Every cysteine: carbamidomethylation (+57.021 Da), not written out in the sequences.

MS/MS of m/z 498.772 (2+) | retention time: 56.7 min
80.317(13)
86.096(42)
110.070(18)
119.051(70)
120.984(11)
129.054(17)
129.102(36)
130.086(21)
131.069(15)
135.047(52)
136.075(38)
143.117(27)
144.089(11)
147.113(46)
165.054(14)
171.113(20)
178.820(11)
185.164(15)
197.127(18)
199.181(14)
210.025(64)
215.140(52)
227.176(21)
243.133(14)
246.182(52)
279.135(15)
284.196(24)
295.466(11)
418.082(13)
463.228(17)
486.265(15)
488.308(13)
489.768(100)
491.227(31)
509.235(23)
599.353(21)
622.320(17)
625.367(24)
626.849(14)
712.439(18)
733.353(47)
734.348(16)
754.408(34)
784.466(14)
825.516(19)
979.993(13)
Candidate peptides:
1) ELEHIEVK 99%
Chemical formula: C44H73N11O15
Explained intensity: 47%
From protein: Leucine--tRNA ligase, cytoplasmic (LARS1, Q9P2J5)
Residues: 1032-1039
Organism: Homo sapiens
Termini: one end was not made by the enzyme
Residues whose order the peaks leave open: E1-L2
Ion assignments: 147.113 = y1; 246.182 = y2; 488.308 = y4; 625.367 = y5; 754.408 = y6; 243.133 = b2; 509.235 = b4; 622.320 = b5; 129.102 = y1-H2O; 130.086 = y1-NH3; 491.227 = b4-H2O; 733.353 = b6-H2O; 215.140 = a2; 489.768 = precursor-H2O^2+; 86.096 = Imm-L/I; 110.070 = Imm-H

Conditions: Sample species: Homo sapiens. Proteins were cut into peptides with trypsin. The experiment used Orbitrap Eclipse as its mass spectrometer.